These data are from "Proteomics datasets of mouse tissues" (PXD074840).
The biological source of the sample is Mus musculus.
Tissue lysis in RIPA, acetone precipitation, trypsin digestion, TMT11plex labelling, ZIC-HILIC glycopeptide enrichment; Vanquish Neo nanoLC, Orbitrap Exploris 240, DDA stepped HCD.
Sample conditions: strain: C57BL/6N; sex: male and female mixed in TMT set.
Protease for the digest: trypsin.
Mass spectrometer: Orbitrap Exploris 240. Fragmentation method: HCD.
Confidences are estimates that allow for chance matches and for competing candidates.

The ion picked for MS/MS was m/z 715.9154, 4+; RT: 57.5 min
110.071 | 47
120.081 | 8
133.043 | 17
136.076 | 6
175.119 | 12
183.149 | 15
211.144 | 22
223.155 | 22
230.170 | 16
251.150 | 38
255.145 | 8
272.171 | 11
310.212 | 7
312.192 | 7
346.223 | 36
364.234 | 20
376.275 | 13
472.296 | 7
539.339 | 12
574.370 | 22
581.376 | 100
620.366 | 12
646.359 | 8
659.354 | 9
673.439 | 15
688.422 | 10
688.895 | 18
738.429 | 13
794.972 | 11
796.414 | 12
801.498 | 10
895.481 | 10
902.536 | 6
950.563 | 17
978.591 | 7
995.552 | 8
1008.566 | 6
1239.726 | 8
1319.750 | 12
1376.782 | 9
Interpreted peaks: y1 at 175.119, y2 at 272.171, y5 at 581.376, y9 at 1239.726, y9(2+) at 620.366, y10 at 1376.782, y10(2+) at 688.895, y11(2+) at 738.429, y12(2+) at 794.972, y15(2+) at 950.563, b2 at 251.150, b3 at 364.234, b5 at 574.370, b6 at 673.439, b7 at 801.498, y2-17 at 255.145, b3-18 at 346.223, a2 at 223.155, internal LP-28 at 183.149, internal LP at 211.144, internal PLV at 310.212, internal PTL at 312.192, internal GEK[TMT6plex]D at 659.354, immonium H at 110.071, immonium C(cam) at 133.043, whole tag at 230.170
Call: HLLPLVQC[Carbamidomethyl]PTLIVHGEK[TMT6plex]DPLVPR
Posterior probability: 0.99
Modifications: carbamidomethylation on C8 and a TMT 6/10/11-plex tag on K17 | Molecular formula: C128[13C]4H219N34[15N]O33S | Theoretical neutral mass: 2859.6360 Da | Precursor error: -1.2 ppm | Intensity explained: 81% | Backbone bonds with an ion: 13 of 22 | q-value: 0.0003 | Taxon: Mus musculus | Order not shown by the fragments: H1-L2, P4-L5, P9-L11, G15-D18, P19-V21